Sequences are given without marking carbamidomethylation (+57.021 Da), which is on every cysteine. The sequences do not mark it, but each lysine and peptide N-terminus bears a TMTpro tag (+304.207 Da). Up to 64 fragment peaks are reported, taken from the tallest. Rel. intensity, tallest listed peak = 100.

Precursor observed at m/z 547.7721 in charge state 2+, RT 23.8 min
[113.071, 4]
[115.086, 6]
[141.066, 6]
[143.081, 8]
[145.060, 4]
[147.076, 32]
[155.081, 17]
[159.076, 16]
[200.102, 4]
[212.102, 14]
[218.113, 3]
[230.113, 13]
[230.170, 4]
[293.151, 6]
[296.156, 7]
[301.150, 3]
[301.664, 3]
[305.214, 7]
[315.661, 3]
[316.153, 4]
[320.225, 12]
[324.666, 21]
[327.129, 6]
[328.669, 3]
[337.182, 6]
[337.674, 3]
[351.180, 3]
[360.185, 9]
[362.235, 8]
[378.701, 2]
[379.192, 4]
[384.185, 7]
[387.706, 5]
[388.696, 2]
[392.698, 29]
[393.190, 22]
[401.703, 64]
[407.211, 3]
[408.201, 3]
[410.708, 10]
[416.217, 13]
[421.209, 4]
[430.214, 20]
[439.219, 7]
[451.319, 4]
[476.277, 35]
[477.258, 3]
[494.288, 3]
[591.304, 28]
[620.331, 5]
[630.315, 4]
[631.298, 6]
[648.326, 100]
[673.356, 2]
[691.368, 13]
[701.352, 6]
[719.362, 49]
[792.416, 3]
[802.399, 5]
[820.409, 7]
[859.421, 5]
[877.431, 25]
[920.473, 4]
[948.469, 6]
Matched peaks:
115.086: int AA-CO
141.066: int TG-H2O
143.081: int AA
147.076: y2
159.076: int TG
200.102: y3-H2O
212.102: int GAT-H2O
218.113: y3
230.113: int GAT
301.150: int ATGA
305.214: tag ion
362.235: b1
476.277: b2
591.304: b3
620.331: a4
630.315: b4-H2O
631.298: b4-NH3
648.326: b4
691.368: a5
701.352: b5-H2O
719.362: b5
792.416: a6
802.399: b6-H2O
820.409: b6
859.421: b7-H2O
877.431: b7
920.473: a8
948.469: b8
Suggested sequence: GNDGATGAAG (0.99)
Monoisotopic mass: 1093.5325 Da | Matched intensity: 57% | Bond coverage: 8 of 9 | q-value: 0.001 | Protein match: Collagen alpha-1(I) chain (COL1A1, P02452) | Residues: 323-332 | Taxon: Homo sapiens | Precursor neutral mass: 1093.530 Da | Termini: one end was not made by the enzyme | Residues whose order the peaks leave open: A9-G10

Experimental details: The material is from Homo sapiens. The digesting enzyme was trypsin. For these measurements the instrument was Orbitrap Exploris 480 and fragmentation was done by HCD.